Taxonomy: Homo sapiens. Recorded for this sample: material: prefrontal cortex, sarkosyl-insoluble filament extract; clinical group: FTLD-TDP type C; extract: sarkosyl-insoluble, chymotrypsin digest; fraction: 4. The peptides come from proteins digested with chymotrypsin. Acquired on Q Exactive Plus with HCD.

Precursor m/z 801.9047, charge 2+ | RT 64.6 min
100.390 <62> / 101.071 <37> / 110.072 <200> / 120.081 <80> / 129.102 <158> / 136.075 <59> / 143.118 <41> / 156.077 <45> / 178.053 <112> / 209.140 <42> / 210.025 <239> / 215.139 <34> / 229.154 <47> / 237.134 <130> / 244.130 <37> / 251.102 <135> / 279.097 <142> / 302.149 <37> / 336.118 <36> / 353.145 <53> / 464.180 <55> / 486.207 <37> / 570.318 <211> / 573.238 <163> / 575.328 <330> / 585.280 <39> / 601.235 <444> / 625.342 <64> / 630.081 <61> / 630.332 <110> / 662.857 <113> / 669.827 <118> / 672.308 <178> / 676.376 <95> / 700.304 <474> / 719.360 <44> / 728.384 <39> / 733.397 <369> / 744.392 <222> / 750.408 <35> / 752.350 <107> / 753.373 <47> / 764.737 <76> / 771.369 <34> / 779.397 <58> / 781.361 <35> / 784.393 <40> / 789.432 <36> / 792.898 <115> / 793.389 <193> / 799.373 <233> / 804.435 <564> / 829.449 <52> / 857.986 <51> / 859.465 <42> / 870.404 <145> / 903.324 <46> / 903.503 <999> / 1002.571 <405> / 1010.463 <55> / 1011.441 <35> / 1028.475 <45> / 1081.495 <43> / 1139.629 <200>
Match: DYGQHVVAGTPGRVF (0.99)
Modified residues: none | Molecular formula: C72H107N21O21 | Monoisotopic mass: 1601.7950 Da | Error: -0.1 ppm | Matched intensity: 79% | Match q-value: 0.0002 | Source protein: Eukaryotic initiation factor 4A-III (EIF4A3, P38919) | Residues: 154-168 | Neutral mass: 1601.795 Da | Stretches of unproven order: P11-R13
Fragment annotation:
100.390 <62> [n/a] / 101.071 <37> [Imm-Q] / 110.072 <200> [Imm-H] / 120.081 <80> [Imm-F] / 129.102 <158> [n/a] / 136.075 <59> [Imm-Y] / 143.118 <41> [n/a] / 156.077 <45> [n/a] / 178.053 <112> [n/a] / 209.140 <42> [internal HV-CO] / 210.025 <239> [n/a] / 215.139 <34> [n/a] / 229.154 <47> [n/a] / 237.134 <130> [internal HV] / 244.130 <37> [n/a] / 251.102 <135> [a_2] / 279.097 <142> [b_2] / 302.149 <37> [n/a] / 336.118 <36> [b_3] / 353.145 <53> [n/a] / 464.180 <55> [b_4] / 486.207 <37> [internal YGQH] / 570.318 <211> [y_11 2+] / 573.238 <163> [a_5] / 575.328 <330> [y_5] / 585.280 <39> [n/a] / 601.235 <444> [b_5] / 625.342 <64> [y_12-H2O 2+] / 630.081 <61> [n/a] / 630.332 <110> [n/a] / 662.857 <113> [y_13 2+] / 669.827 <118> [b_13 2+] / 672.308 <178> [a_6] / 676.376 <95> [y_6] / 700.304 <474> [b_6] / 719.360 <44> [b_14 2+] / 728.384 <39> [n/a] / 733.397 <369> [y_7] / 744.392 <222> [y_14 2+] / 750.408 <35> [n/a] / 752.350 <107> [n/a] / 753.373 <47> [n/a] / 764.737 <76> [n/a] / 771.369 <34> [n/a] / 779.397 <58> [n/a] / 781.361 <35> [b_7-H2O] / 784.393 <40> [n/a] / 789.432 <36> [n/a] / 792.898 <115> [parent-H2O 2+] / 793.389 <193> [parent-NH3 2+] / 799.373 <233> [b_7] / 804.435 <564> [y_8] / 829.449 <52> [n/a] / 857.986 <51> [n/a] / 859.465 <42> [n/a] / 870.404 <145> [b_8] / 903.324 <46> [n/a] / 903.503 <999> [y_9] / 1002.571 <405> [y_10] / 1010.463 <55> [b_10-H2O] / 1011.441 <35> [b_10-NH3] / 1028.475 <45> [b_10] / 1081.495 <43> [n/a] / 1139.629 <200> [y_11]